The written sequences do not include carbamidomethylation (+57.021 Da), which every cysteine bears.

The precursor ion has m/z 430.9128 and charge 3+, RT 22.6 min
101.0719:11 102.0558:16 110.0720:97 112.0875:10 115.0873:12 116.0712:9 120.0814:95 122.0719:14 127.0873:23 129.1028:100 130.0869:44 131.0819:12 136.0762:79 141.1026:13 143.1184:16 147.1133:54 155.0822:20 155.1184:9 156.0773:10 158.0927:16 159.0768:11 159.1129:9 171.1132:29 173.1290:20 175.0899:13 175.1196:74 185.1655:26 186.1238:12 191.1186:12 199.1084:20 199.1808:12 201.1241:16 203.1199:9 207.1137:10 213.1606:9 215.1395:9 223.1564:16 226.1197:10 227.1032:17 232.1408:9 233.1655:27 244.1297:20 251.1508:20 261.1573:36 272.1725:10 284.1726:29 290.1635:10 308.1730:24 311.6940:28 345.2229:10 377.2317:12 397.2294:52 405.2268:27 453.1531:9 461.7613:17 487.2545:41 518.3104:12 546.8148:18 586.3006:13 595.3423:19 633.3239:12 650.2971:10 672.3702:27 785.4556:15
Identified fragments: {"147.1133": "y1", "261.1573": "y2", "131.0819": "y2^2", "487.2545": "y4", "244.1297": "y4^2", "672.3702": "y6", "785.4556": "y7", "461.7613": "y8^2", "518.3104": "y9^2", "546.8148": "y10^2", "595.3423": "y11^2", "397.2294": "y11^3", "199.1084": "b2", "129.1028": "y1-H2O", "130.0869": "y1-NH3", "171.1132": "a2", "308.1730": "int. GLH", "405.2268": "int. PGLH", "102.0558": "immonium E", "110.0720": "immonium H"}
Call: TPGLHIGKPENK
Est. probability: 99%
PTMs: none; Calculated mass: 1289.7092 Da; Precursor mass error: +5.7 ppm; Share of listed intensity explained: 45%; Cleavages seen: 9 of 11; Protein's organism: Homo sapiens

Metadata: Organism: Homo sapiens. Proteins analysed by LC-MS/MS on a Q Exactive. Conditions of this sample: method: Q Exactive, LC-MS/MS. Tandem mass spectra were obtained by HCD.